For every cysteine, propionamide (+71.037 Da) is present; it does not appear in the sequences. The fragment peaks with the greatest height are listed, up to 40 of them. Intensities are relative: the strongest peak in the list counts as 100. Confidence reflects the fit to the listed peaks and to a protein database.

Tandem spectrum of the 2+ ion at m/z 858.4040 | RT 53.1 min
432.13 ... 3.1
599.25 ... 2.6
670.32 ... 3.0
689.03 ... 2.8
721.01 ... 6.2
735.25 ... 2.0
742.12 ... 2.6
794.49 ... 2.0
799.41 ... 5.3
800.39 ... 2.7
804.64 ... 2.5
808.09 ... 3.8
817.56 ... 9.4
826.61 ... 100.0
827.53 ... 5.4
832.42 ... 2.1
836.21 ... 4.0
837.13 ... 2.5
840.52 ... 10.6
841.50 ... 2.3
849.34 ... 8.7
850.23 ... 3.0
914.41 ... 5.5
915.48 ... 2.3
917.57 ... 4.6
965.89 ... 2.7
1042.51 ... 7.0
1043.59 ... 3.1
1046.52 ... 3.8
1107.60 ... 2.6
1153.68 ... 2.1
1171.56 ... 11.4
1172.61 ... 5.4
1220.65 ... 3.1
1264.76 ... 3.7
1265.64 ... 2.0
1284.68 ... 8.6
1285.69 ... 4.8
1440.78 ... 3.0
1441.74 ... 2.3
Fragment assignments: 432.13 -> b4; 599.25 -> y5; 670.32 -> y6; 721.01 -> y13^2+; 799.41 -> y7; 800.39 -> y7 isotope; 808.09 -> y14^2+; 849.34 -> precursor-H2O^2+; 914.41 -> y8; 915.48 -> y8 isotope; 917.57 -> b8; 1042.51 -> y9; 1043.59 -> y9 isotope; 1046.52 -> b9; 1153.68 -> y10-H2O; 1171.56 -> y10; 1172.61 -> y10 isotope; 1264.76 -> b11; 1265.64 -> b11 isotope; 1284.68 -> y11; 1285.69 -> y11 isotope; 1440.78 -> y13; 1441.74 -> y13 isotope
Putative IDs:
* TCGVIEKDEAFGM[Oxidation]TK (0.99)
Precursor mass error: +1.7 ppm; Backbone bonds with an ion: 10 of 14; Protein: Aldehyde-alcohol dehydrogenase (adhE1, Q184F6); Measured neutral mass: 1714.793 Da

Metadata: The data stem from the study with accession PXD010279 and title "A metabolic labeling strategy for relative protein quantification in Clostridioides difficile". The sample was taken from Clostridioides difficile 630. The study establishes 15N metabolic labeling for relative protein quantification in Clostridioides difficile 630Δerm. Cytosolic proteomes of cells grown in complex medium (BHI) and two minimal media (CDMM, CDCM), harvested in late exponential and early stationary phase in biological triplicates, were spiked with a 15N-labelled heavy standard and compared with label-free quantification (NSAF, LFQ). Experimental condition: strain: 630Δerm; material: cells; extract: cytosolic protein fraction; medium: brain heart infusion (BHI) complex medium; time: late exponential phase; internal standard: 15N-labelled cells grown on 15N-CDCM. Protein cleavage by trypsin. Acquisition details: instrument LTQ Orbitrap Velos, fragmentation CID. Fragment masses are of low resolution, good to about 0.5 m/z.